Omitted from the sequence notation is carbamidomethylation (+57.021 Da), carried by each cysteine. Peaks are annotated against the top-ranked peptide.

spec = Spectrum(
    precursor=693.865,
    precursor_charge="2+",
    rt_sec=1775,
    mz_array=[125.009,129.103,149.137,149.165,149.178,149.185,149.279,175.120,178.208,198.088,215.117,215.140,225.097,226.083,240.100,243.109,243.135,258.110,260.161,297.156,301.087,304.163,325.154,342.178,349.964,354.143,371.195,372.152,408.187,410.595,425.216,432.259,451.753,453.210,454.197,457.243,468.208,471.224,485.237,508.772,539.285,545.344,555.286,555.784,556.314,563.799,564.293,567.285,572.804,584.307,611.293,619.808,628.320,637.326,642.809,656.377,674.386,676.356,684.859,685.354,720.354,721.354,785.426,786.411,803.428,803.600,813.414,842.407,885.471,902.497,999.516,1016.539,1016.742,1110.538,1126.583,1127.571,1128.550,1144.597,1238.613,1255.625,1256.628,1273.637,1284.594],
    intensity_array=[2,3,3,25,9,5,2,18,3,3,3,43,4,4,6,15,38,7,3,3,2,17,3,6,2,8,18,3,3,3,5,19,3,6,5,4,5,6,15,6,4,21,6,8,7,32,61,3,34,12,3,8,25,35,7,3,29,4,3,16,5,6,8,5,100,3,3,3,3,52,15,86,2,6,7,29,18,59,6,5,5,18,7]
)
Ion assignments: 175.12: y1 +R | 304.16: y2 +E | 432.26: y3 +K | 545.34: y4 +L | 674.39: y5 +E | 803.43: y6 +E | 902.50: y7 +V | 451.75: y7 2+ | 1016.54: y8 +N | 508.77: y8 2+ | 1144.60: y9 +Q | 572.80: y9 2+ | 1273.64: y10 +E | 637.33: y10 2+ | 243.14: b2 +IE | 371.20: b3 +Q | 485.24: b4 +N | 584.31: b5 +V | 656.38: y5-H2O | 785.43: y6-H2O | 885.47: y7-NH3 | 999.52: y8-NH3 | 1126.58: y9-H2O | 1127.57: y9-NH3 | 563.80: y9-H2O 2+ | 564.29: y9-NH3 2+ | 1255.63: y10-H2O | 1256.63: y10-NH3 | 628.32: y10-H2O 2+ | 468.21: b4-NH3 | 567.29: b5-NH3 | 215.14: a2 | 457.24: a4 | 556.31: a5 | 684.86: prec-H2O 2+ | 685.35: prec-NH3 2+ | 215.12: internal-QN-CO | 240.10: internal-EQ-H2O | 243.11: internal-QN | 258.11: internal-EQ | 342.18: internal-QNV | 354.14: internal-EQN-H2O | 372.15: internal-EQN | 471.22: internal-EQNV
Call: IEQNVEELKER
Est. probability: 99%
Matched intensity: 82%
Bonds covered: 10 of 10
Protein match: Apolipoprotein A-IV (APOA4, F7FQN6)
Position in protein: 190-200
Neutral mass: 1385.715 Da
Order not fixed by the main ion series: none

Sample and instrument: Species sampled: Macaca mulatta. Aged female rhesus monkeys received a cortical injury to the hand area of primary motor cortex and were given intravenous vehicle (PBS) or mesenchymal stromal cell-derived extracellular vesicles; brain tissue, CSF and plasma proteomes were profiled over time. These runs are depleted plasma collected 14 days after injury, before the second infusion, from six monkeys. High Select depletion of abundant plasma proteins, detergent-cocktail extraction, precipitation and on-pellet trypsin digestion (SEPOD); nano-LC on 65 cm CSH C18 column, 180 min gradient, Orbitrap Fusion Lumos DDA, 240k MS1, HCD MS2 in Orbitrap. Conditions of this sample: material: depleted plasma; health: cortical injury of primary motor cortex; time: 14 days after injury (before second infusion). Peptides were produced with trypsin as the protease. Precursors were fragmented using HCD; instrument: Orbitrap Fusion Lumos.